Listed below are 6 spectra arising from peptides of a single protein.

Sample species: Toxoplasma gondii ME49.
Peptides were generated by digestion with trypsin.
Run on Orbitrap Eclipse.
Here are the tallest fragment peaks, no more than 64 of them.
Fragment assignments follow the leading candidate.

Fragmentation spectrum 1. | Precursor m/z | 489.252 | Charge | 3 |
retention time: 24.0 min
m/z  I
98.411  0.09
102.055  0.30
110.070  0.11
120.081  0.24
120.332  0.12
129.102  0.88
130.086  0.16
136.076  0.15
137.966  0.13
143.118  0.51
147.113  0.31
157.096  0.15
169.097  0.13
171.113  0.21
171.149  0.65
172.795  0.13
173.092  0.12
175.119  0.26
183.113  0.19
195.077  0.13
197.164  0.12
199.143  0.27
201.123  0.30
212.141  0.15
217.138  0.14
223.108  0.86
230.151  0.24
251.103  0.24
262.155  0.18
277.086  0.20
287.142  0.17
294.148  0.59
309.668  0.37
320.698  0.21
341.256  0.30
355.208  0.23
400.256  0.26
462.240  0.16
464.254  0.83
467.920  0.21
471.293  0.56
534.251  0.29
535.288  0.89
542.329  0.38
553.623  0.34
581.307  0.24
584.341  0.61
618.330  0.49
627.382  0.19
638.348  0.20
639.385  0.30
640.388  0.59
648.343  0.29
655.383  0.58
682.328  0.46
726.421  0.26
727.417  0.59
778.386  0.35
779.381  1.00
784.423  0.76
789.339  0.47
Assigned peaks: 147.11 (y1 +K), 294.15 (y2 +M[Oxidation]), 464.25 (y4 +GI), 535.29 (y5 +A), 682.33 (y6 +M[Oxidation]), 341.26 (b3 +KLV), 584.34 (b5 +QD), 655.38 (b6 +A), 784.42 (b7 +E), 129.10 (y1-H2O), 130.09 (y1-NH3), 230.15 (y2-CH4SO), 400.26 (y4-CH4SO), 471.29 (y5-CH4SO), 618.33 (y6-CH4SO), 638.35 (b6-NH3), 627.38 (a6), 467.92 (prec-CH4SO^3+), 102.06 (E immonium)
Call: KLVQDAEM[Oxidation]AGIM[Oxidation]K
P(correct): 0.99
Also possible: nothing close

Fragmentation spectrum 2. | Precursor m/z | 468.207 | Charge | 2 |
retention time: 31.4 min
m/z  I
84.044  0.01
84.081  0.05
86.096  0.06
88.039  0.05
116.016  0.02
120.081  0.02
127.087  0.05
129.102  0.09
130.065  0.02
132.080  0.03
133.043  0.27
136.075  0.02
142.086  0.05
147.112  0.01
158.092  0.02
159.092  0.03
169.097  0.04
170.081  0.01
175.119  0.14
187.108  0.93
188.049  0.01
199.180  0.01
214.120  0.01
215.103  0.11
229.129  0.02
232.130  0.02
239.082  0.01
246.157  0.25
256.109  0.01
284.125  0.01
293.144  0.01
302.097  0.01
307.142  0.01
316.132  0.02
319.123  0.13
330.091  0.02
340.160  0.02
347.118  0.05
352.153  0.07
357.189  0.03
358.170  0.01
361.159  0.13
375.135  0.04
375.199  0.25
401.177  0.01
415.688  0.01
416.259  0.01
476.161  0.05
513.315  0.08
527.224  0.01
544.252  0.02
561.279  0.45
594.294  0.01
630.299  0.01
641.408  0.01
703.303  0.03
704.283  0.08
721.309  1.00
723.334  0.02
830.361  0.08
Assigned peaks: 175.12 (y1 +R), 246.16 (y2 +A), 375.20 (y3 +E), 561.28 (y4 +W), 721.31 (y5 +C[Carbamidomethyl]), 361.16 (y5^2+), 215.10 (b2 +DV), 375.14 (b3 +C[Carbamidomethyl]), 158.09 (y1-NH3), 229.13 (y2-NH3), 357.19 (y3-H2O), 358.17 (y3-NH3), 544.25 (y4-NH3), 703.30 (y5-H2O), 704.28 (y5-NH3), 352.15 (y5-H2O^2+), 88.04 (a1), 187.11 (a2), 316.13 (internal WE), 319.12 (internal C[Carbamidomethyl]W-CO), 347.12 (internal C[Carbamidomethyl]W), 476.16 (internal C[Carbamidomethyl]WE), 84.04 (E-H2O immonium), 133.04 (C(cam) immonium), 159.09 (W immonium)
Call: DVC[Carbamidomethyl]WEAR
P(correct): 0.99
Also possible: nothing close

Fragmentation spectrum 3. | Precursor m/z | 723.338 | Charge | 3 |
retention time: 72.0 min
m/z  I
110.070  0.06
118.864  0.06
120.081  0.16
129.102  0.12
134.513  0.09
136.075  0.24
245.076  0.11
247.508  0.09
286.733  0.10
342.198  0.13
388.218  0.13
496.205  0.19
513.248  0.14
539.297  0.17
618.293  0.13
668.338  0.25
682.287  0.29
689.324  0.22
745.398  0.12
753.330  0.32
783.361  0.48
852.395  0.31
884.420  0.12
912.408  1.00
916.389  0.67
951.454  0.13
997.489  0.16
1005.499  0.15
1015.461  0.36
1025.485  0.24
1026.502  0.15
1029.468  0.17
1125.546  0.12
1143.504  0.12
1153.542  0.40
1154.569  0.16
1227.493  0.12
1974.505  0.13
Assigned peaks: 496.21 (y4), 682.29 (y5 +W), 753.33 (y6 +A), 916.39 (y7 +Y), 1015.46 (y8 +V), 1143.50 (y9 +Q), 539.30 (b5), 668.34 (b6 +E), 783.36 (b7 +D), 912.41 (b8 +E), 1025.49 (b9 +L), 513.25 (b9^2+), 1153.54 (b10 +Q), 129.10 (y1-H2O), 689.32 (y6-CH4SO), 852.40 (y7-CH4SO), 951.45 (y8-CH4SO), 618.29 (b11-NH3^2+), 997.49 (a9), 245.08 (internal ED), 136.08 (Y immonium)
Call: GREPVEDELQVYAWM[Oxidation]DSK
P(correct): 0.99
Also possible: nothing close

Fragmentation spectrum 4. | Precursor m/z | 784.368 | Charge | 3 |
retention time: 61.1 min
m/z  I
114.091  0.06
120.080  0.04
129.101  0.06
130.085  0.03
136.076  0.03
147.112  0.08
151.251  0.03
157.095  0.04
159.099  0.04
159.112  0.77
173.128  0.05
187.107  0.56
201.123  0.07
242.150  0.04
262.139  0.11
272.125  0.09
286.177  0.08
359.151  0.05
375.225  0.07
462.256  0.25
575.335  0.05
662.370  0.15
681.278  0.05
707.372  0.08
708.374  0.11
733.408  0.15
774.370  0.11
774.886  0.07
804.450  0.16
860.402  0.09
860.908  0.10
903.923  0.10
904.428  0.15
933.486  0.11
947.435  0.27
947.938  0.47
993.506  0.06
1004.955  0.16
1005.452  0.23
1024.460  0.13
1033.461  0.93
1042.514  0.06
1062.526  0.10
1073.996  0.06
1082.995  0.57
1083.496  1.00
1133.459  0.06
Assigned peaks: 147.11 (y1 +K), 262.14 (y2 +D), 375.23 (y3 +L), 462.26 (y4 +S), 575.34 (y5 +I), 662.37 (y6 +S), 733.41 (y7 +A), 804.45 (y8 +A), 933.49 (y9 +E), 1062.53 (y10 +E), 774.37 (y14^2+), 860.40 (y16^2+ +GD), 903.92 (y17^2+ +S), 947.44 (y18^2+ +S), 1004.96 (y19^2+ +D), 1033.46 (y20^2+ +G), 1083.00 (y21^2+ +V), 187.11 (b2 +SV), 286.18 (b3 +V), 129.10 (y1-H2O), 130.09 (y1-NH3), 1024.46 (y20-H2O^2+), 1074.00 (y21-H2O^2+), 159.11 (a2), 157.10 (internal VG), 173.13 (internal SI-CO), 201.12 (internal SI), 272.13 (internal VGD), 860.91 (y16^2+ iso1), 904.43 (y17^2+ iso1), 947.94 (y18^2+ iso1), 1005.45 (y19^2+ iso1), 1083.50 (y21^2+ iso1)
Call: SVVGDSSGDREAEEEAASISLDK
P(correct): 0.99
Also possible: nothing close

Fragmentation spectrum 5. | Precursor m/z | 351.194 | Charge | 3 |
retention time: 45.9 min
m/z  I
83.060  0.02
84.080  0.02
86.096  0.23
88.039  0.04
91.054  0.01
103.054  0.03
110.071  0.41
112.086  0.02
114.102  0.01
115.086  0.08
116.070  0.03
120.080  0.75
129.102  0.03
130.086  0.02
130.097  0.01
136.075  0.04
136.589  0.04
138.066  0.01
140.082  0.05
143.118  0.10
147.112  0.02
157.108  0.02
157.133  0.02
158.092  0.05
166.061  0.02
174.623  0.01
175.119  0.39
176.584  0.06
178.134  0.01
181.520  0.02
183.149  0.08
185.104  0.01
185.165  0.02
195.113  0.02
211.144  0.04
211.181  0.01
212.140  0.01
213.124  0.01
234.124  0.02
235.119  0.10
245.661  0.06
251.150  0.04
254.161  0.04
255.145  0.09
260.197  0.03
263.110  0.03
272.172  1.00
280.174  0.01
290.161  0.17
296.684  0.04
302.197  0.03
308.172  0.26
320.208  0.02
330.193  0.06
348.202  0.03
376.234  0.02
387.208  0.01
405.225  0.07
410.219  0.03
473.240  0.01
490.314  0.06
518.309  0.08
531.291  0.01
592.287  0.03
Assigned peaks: 175.12 (y1 +R), 272.17 (y2 +P), 136.59 (y2^2+), 308.17 (b3 +GLH), 405.23 (b4 +P), 518.31 (b5 +L), 157.11 (y1-H2O), 158.09 (y1-NH3), 254.16 (y2-H2O), 255.15 (y2-NH3), 290.16 (b3-H2O), 143.12 (a2), 280.17 (a3), 490.31 (a5), 183.15 (internal PL-CO), 211.14 (internal PL), 235.12 (internal HP), 251.15 (internal LH), 348.20 (internal LHP), 473.24 (internal PLFD), 86.10 (L/I immonium), 88.04 (D immonium), 110.07 (H immonium), 112.09 (R-NH3 immonium), 120.08 (F immonium)
Call: GLHPLFDPR
P(correct): 0.98
Also possible: nothing close

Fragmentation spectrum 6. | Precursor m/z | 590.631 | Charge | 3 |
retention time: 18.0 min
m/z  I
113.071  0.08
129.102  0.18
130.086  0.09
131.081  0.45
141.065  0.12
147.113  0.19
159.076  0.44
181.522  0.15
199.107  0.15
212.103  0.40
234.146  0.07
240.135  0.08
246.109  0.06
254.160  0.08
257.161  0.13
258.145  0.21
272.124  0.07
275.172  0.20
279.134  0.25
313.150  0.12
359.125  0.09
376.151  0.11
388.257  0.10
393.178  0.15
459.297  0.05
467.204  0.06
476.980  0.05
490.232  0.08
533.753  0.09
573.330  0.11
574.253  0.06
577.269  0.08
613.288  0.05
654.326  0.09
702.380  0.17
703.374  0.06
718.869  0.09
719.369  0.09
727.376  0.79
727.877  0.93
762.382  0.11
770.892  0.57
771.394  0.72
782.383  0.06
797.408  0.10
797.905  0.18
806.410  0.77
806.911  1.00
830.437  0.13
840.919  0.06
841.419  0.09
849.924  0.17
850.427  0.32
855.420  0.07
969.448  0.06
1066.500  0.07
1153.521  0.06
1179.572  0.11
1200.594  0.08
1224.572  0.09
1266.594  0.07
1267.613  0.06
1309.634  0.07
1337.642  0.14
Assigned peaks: 147.11 (y1 +K), 275.17 (y2 +Q), 388.26 (y3 +L), 459.30 (y4 +A), 702.38 (y6 +EN), 830.44 (y8 +GA), 1200.59 (y12), 727.38 (y14^2+ +PR), 770.89 (y15^2+ +S), 806.41 (y16^2+ +A), 849.92 (y17^2+ +S), 159.08 (b2 +AS), 129.10 (y1-H2O), 130.09 (y1-NH3), 257.16 (y2-H2O), 258.15 (y2-NH3), 762.38 (y15-NH3^2+), 797.41 (y16-H2O^2+), 840.92 (y17-H2O^2+), 841.42 (y17-NH3^2+), 141.07 (b2-H2O), 212.10 (b3-H2O), 490.23 (b11-H2O^2+), 131.08 (a2), 246.11 (internal SAS), 254.16 (internal PR), 727.88 (y14^2+ iso1), 771.39 (y15^2+ iso1), 797.91 (y16-H2O^2+ iso1), 806.91 (y16^2+ iso1), 850.43 (y17^2+ iso1)
Call: ASASPRPGSEGAENALQK
P(correct): 0.99
Also possible: nothing close

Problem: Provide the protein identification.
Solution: Sin3-associated polypeptide SAP18 (SAP18, S8F3I3).

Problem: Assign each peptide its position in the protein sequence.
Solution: ASASPRPGSEGAENALQK (78-95), GLHPLFDPR (372-380), KLVQDAEMAGIMK (460-472), GREPVEDELQVYAWMDSK (517-534), DVCWEAR (544-550), SVVGDSSGDREAEEEAASISLDK (644-666).

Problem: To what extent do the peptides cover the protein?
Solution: 88 of its 868 residues (10%).